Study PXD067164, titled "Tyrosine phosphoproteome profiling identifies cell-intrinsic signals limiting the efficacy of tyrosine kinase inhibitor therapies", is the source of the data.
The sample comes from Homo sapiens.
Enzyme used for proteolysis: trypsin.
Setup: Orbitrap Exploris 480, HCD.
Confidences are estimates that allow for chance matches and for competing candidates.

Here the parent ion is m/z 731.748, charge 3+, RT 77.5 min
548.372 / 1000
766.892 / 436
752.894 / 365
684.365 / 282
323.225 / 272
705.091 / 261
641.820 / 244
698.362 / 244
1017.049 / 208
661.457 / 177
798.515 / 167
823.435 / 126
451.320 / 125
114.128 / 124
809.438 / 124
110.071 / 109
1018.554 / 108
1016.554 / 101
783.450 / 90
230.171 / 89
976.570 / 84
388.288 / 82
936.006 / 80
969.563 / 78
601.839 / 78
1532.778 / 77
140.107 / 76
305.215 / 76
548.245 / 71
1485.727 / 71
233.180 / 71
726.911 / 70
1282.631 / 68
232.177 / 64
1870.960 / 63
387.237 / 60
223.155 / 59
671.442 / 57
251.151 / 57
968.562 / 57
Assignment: (+304.21)-M(+15.99)AAK(+304.21)S(+79.97)QPNIPK(+304.21) - fairly high
Intensity explained: 33%; Bonds covered: 3 of 10; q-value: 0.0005; Neutral mass: 2192.222 Da
Annotation:
305.215 whole tag
451.320 y1
548.372 y2
661.457 y3
766.892 b8 2+
823.435 b9 2+
1532.778 b8